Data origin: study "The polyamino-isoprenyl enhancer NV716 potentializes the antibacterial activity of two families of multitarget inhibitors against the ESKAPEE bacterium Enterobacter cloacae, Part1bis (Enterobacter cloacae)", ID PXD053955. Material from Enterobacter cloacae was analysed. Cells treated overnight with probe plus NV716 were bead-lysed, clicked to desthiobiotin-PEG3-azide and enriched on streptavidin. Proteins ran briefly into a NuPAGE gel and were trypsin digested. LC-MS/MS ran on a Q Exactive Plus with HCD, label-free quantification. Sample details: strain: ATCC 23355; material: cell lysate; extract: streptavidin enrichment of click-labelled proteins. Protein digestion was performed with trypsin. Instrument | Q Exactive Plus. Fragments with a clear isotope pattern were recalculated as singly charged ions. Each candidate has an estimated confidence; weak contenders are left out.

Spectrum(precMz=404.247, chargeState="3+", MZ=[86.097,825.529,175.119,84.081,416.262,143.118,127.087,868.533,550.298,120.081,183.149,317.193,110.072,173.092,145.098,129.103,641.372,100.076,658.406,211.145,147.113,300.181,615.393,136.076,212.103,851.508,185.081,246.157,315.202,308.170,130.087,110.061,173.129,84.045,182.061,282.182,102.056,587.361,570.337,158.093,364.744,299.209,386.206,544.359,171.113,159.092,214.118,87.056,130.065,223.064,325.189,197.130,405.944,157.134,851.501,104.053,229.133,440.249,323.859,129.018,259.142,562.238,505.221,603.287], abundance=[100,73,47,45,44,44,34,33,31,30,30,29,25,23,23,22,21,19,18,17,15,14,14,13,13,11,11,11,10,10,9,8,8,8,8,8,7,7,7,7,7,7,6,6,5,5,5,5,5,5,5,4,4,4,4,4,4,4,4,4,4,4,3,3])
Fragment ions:
| m/z | ion |
|---|---|
| 175.119 | y1 |
| 246.157 | y2 |
| 317.193 | y3 |
| 416.262 | y4 |
| 587.361 | y5 |
| 658.406 | y6 |
| 868.533 | y8 |
| 173.092 | b2 |
| 440.249 | b5 |
| 158.093 | y1-NH3 |
| 229.133 | y2-NH3 |
| 570.337 | y5-NH3 |
| 641.372 | y6-NH3 |
| 851.508 | y8-NH3 |
| 212.103 | b3-H2O |
| 325.189 | b4-H2O |
| 145.098 | a2 |
| 143.118 | int. GI-CO |
| 171.113 | int. GI |
| 183.149 | int. IP-CO |
| 211.145 | int. IP |
| 282.182 | int. PLA |
| 86.097 | imm. L/I |
Candidate: ATGIPLAK[Carbamyl]VAAR [90%]
Chemical formula: C53H95N17O15
Cleavages seen: 9 of 11
Measured neutral mass: 1209.719 Da
Order not shown by the fragments: A1-T2, G3-I4